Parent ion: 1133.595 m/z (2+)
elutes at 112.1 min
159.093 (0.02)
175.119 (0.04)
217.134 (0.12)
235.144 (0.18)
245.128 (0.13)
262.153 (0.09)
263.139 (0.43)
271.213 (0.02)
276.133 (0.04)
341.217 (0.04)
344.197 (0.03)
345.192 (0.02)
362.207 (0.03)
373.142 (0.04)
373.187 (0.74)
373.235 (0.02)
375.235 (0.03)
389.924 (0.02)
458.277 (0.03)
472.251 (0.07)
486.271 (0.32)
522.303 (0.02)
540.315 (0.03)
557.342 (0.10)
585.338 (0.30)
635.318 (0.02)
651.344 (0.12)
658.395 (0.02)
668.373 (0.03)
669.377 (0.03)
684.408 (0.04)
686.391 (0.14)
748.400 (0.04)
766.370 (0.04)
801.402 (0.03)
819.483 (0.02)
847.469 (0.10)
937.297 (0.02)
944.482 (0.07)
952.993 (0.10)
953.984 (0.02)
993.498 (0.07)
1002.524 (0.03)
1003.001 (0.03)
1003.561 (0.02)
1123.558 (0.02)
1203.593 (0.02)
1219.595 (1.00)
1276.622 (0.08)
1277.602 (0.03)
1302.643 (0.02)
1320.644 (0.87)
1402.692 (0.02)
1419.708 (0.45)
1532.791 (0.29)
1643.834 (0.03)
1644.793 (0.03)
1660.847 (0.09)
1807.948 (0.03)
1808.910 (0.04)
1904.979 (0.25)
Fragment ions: 175.119: y1+ +R; 262.153: y2+ +S; 375.235: y3+ +L; 522.303: y4+ +F; 651.344: y5+ +E; 766.370: y6+ +D; 993.498: y8+ +NL; 1219.595: y10+ +PE; 1320.644: y11+ +T; 1419.708: y12+ +V; 1532.791: y13+ +L; 1660.847: y14+ +Q; 1904.979: y16+ +PF; 952.993: y16++; 1002.524: y17++ +V; 263.139: b2+ +VY; 362.207: b3+ +V; 847.469: b7+; 1302.643: y11-H2O+; 1402.692: y12-NH3+; 1643.834: y14-NH3+; 944.482: y16-NH3++; 245.128: b2-H2O+; 344.197: b3-H2O+; 235.144: a2+; 276.133: int FQ; 341.217: int QLV; 373.187: int PFQ; 486.271: int PFQL; 585.338: int PFQLV; 686.391: int PFQLVT
Possible peptides:
1. VYVPFQLVTPENLDEFLSR | secure, 99%
Bond coverage: 14 of 18
Protein: Monosaccharide ABC transporter substrate-binding protein, CUT2 family (Pden_1684, A1B2N7)
Organism: Paracoccus denitrificans
Measured neutral mass: 2265.175 Da
Order not shown by the fragments: V1-Y2, P4-F5, P10-E11, N12-L13

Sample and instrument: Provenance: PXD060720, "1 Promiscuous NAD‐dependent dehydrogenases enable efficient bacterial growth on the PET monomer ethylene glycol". Taxon: Paracoccus denitrificans SD1. Conditions of this sample: material: cells. The proteins underwent trypsin digestion. The instrument in this experiment was Orbitrap Exploris 480; ions were fragmented by HCD.